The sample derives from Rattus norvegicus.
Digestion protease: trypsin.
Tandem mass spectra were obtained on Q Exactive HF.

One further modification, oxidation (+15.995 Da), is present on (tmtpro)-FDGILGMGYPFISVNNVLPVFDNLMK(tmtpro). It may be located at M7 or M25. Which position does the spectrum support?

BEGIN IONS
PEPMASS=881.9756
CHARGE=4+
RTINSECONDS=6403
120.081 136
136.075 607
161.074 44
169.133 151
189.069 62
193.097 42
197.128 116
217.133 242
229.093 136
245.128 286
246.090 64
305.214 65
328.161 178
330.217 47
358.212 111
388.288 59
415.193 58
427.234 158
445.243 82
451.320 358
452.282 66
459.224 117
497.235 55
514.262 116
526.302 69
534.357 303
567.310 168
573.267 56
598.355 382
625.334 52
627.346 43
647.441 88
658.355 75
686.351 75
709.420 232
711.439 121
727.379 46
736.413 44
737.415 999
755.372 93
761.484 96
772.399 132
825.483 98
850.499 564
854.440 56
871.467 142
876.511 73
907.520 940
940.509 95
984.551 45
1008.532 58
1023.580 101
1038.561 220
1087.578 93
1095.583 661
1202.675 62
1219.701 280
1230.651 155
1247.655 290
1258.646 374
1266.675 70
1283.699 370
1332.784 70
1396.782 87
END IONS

It is M25, and not M7, that fits y2 at 598.355, b8 at 1095.583 and b9 at 1258.646. The modified residue is M25: (tmtpro)-FDGILGMGYPFISVNNVLPVFDNLM(ox)K(tmtpro).

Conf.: firm, 99%
Marked peaks: 120.08 (Imm-F); 136.08 (Imm-Y); 161.07 (GM-28 internal); 169.13 (PV-28 internal); 189.07 (GM internal); 197.13 (PV internal); 217.13 (PF-28 internal); 229.09 (NN internal); 245.13 (PF internal); 246.09 (GMG internal); 305.21 (whole tag); 328.16 (VNN internal); 358.21 (PFI internal); 415.19 (SVNN internal); 445.24 (PFIS internal); 451.32 (y1); 452.28 (b1); 459.22 (PVFD internal); 534.36 (y2-64); 567.31 (b2); 573.27 (PVFDN internal); 598.36 (y2); 647.44 (y3-64); 658.36 (PFISVN internal); 686.35 (PVFDNL internal); 709.42 (a4); 711.44 (y3); 737.42 (b4); 761.48 (y4-64); 825.48 (y4); 850.50 (b5); 876.51 (y5-64); 907.52 (b6); 940.51 (y5); 1023.58 (y6-64); 1038.56 (b7); 1087.58 (y6); 1095.58 (b8); 1219.70 (y8-64); 1230.65 (a9); 1258.65 (b9); 1266.68 (y8-17); 1283.70 (y8); 1332.78 (y9-64); 1396.78 (y9)